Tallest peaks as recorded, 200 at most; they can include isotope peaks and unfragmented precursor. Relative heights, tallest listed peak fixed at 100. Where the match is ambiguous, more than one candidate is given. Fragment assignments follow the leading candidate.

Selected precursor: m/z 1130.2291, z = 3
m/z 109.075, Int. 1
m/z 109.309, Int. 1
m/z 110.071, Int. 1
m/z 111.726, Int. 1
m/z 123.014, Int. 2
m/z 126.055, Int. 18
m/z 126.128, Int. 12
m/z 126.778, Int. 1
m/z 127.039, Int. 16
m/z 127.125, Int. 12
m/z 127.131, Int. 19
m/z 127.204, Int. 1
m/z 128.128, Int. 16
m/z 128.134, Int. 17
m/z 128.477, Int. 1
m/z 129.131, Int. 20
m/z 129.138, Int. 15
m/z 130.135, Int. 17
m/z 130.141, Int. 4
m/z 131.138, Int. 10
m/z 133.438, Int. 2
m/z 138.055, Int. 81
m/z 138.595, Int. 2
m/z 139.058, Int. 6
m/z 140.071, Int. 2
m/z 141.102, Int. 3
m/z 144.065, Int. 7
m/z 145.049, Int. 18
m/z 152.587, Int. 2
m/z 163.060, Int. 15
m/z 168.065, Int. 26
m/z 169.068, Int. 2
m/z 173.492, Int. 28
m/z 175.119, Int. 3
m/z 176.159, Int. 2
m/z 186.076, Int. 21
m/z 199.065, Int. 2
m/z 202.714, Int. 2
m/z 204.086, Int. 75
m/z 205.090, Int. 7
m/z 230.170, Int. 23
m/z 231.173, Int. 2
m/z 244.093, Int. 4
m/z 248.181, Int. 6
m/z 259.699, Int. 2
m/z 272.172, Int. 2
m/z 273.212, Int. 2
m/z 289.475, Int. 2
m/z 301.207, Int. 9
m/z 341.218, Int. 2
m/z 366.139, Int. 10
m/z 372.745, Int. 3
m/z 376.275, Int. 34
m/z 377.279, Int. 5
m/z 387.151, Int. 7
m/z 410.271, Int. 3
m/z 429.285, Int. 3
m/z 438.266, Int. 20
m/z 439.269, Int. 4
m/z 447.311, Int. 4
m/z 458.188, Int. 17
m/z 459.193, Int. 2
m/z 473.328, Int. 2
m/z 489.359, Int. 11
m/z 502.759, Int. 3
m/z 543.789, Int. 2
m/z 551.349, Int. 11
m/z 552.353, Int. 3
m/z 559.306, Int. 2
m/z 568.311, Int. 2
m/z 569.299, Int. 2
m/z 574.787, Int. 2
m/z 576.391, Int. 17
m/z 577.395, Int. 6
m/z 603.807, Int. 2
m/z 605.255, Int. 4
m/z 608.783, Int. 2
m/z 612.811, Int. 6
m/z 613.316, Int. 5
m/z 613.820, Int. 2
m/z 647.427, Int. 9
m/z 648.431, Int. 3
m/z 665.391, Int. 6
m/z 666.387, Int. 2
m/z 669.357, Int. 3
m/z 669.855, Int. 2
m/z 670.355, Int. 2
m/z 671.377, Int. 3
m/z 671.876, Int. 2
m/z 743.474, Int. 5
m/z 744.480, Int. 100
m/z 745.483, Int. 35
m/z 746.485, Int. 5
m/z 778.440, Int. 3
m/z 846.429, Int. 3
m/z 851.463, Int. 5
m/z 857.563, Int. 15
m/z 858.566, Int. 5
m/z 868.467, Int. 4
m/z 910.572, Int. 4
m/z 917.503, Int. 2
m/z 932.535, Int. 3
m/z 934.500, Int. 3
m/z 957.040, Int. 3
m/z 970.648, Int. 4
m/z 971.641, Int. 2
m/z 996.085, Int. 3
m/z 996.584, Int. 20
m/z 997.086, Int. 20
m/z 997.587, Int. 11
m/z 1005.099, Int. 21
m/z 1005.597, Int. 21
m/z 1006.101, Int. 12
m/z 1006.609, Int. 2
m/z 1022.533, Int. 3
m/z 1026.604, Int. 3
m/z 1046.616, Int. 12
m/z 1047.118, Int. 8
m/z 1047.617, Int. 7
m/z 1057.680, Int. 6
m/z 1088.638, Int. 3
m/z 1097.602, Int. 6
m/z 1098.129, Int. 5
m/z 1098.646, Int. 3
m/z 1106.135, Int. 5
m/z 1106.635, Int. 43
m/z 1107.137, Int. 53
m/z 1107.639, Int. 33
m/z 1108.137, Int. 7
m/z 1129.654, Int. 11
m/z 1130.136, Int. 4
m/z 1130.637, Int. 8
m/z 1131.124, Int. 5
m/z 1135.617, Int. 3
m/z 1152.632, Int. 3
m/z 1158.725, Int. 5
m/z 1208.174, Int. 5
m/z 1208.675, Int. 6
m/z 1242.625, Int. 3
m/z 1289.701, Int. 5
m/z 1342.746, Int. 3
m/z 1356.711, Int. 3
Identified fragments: y1 +K[TMT6plex] 376.275, y2 +I 489.359, y3 +S 576.391, y4 +A 647.427, y5 +P 744.480, y5^2 372.745, y6 +L 857.563, y6^2 429.285, y7 +L 970.648, y8 +S 1057.680, y9 +T 1158.725, b1 +[TMT6plex]-A 301.207, b2 +H 438.266, b3 +L 551.349, b4 +N 665.391, b5 +W 851.463, b8 +TSL 1152.632, b6-H2O 934.500, b7-NH3 1022.533, b8-NH3 1135.617, b8-NH3^2 568.311, a1 273.212, a2 410.271, HexNAc fragment oxonium 138.055, HexNAc fragment oxonium 144.065, HexNAc-2H2O oxonium 168.065, HexNAc-H2O oxonium 186.076, HexNAc oxonium 204.086, HexHexNAc oxonium 366.139, Y0^2 1005.099, Y1^2 1106.635, Y2^2 1208.174, Imm-H 110.071, cleaved tag 230.170, reporter ion 126.128, reporter ion 127.125, reporter ion 127.131, reporter ion 128.128, reporter ion 128.134, reporter ion 129.131, reporter ion 129.138, reporter ion 130.135, reporter ion 130.141, reporter ion 131.138, HexNAc fragment oxonium+i 139.058, HexNAc-2H2O oxonium+i 169.068, HexNAc oxonium+i 205.090, cleaved tag+i 231.173, y1+i 377.279, b2+i 439.269, b3+i 552.353, y3+i 577.395, y4+i 648.431, y5+i 745.483, y5+2i 746.485, y6+i 858.566, Y0^2+i 1005.597, Y0^2+2i 1006.101, Y0^2+3i 1006.609, Y1^2+i 1107.137, Y1^2+2i 1107.639, Y1^2+3i 1108.137, Y2^2+i 1208.675
Putative peptide: [TMT6plex]-AHLN[Glycan:HexNAc2Hex6]WTSLLPASIK[TMT6plex] at M+1, probable, 90%
Modifications: a TMT 6/10/11-plex tag on the N-terminus, an N-glycan of composition HexNAc2Hex6 on N4 and a TMT 6/10/11-plex tag on K14
Formula: C140[13C]8H241N23[15N]2O63
Theoretical neutral mass: 3386.6632 Da
Bond coverage: 13 of 13
Neutral mass: 3387.665 Da (M+1 peak)

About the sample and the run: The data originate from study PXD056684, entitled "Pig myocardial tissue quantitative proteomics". Derived from Sus scrofa domesticus. Conditions of this sample: strain: Large White; material: myocardial tissue. Cleavage enzyme: trypsin. The fragmentation method was HCD, and the measurements were made on Orbitrap Fusion.